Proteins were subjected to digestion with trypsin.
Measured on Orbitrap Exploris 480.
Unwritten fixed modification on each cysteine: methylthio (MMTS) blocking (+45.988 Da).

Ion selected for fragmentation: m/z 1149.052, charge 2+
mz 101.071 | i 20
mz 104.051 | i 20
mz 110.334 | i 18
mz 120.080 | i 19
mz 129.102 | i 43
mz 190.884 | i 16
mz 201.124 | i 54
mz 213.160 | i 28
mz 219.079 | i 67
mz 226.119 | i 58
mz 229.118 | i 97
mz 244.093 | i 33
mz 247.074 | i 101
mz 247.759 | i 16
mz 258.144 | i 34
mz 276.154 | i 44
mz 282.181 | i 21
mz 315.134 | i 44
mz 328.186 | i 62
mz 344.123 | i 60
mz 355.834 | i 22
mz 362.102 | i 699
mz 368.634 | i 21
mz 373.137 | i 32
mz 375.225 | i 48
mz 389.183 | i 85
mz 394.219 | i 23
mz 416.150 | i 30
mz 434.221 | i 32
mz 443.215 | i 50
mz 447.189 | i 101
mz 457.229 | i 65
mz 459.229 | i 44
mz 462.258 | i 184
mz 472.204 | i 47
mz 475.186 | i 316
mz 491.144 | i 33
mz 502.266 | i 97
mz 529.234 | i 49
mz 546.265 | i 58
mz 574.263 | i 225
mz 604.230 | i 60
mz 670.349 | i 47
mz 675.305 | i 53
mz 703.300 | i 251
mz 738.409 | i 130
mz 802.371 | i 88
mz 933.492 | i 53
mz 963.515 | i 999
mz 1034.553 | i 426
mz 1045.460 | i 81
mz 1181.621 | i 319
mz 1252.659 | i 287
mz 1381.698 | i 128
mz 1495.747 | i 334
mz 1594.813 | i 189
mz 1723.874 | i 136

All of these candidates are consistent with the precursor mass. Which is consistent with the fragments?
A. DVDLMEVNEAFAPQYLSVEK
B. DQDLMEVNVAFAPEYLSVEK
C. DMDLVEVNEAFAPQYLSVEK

Answer: C (DMDLVEVNEAFAPQYLSVEK).

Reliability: secure, 99%
Fragment assignments: {"101.071": "immonium Q", "104.051": "immonium M", "120.080": "immonium F", "129.102": "y1-H2O", "201.124": "int. LS", "213.160": "int. LV", "219.079": "a2", "226.119": "int. PQ", "229.118": "int. DL", "244.093": "int. NE", "247.074": "b2", "258.144": "y2-H2O", "276.154": "y2", "328.186": "int. DLV", "362.102": "b3", "375.225": "y3", "389.183": "int. PQY", "447.189": "a4", "457.229": "int. DLVE", "459.229": "int. MDLV", "462.258": "y4", "472.204": "int. EVNE", "475.186": "b4", "502.266": "int. PQYL", "574.263": "b5", "675.305": "a6", "703.300": "b6", "738.409": "y6", "802.371": "b7", "963.515": "y8", "1034.553": "y9", "1045.460": "b9", "1181.621": "y10", "1252.659": "y11", "1381.698": "y12", "1495.747": "y13", "1594.813": "y14", "1723.874": "y15"}